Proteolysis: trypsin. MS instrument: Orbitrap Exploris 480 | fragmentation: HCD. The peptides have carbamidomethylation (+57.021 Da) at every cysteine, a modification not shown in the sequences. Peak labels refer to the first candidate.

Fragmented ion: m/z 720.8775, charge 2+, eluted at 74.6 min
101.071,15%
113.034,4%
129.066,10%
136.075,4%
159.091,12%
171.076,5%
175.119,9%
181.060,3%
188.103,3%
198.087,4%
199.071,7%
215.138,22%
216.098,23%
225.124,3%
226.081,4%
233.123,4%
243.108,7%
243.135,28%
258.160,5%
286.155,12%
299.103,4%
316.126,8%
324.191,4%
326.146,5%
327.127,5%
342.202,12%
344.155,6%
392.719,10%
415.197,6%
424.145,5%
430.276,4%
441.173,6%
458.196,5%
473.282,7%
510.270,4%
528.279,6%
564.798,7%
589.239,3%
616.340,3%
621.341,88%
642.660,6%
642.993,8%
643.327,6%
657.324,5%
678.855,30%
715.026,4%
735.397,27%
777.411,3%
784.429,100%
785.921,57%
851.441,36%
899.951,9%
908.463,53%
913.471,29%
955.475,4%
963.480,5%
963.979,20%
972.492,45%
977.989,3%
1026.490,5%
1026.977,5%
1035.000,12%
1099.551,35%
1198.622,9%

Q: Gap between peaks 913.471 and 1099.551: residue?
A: Observed difference: 186.080. Matching residue: tryptophan (W). Residue mass: 186.079.

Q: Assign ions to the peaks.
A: 175.119 = y1, 430.276 = y4, 616.340 = y6, 784.429 = y8, 392.719 = y8^2, 913.471 = y9, 1099.551 = y10, 1198.622 = y11, 243.135 = b2, 342.202 = b3, 528.279 = b4, 657.324 = b5, 225.124 = b2-H2O, 324.191 = b3-H2O, 510.270 = b4-H2O, 215.138 = a2, 415.197 = int VWE, 159.091 = Imm-W

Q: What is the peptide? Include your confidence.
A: EIVWEPAGEGVVR, almost certain, 99%
Likely interfering peptide: TNQNMTIDLRPICEIGQR, charge 3, m/z 720.36; its peaks: 216.098 = b2, 344.155 = b3, 458.196 = b4, 473.282 = y4, 589.239 = b5, 972.492 = y8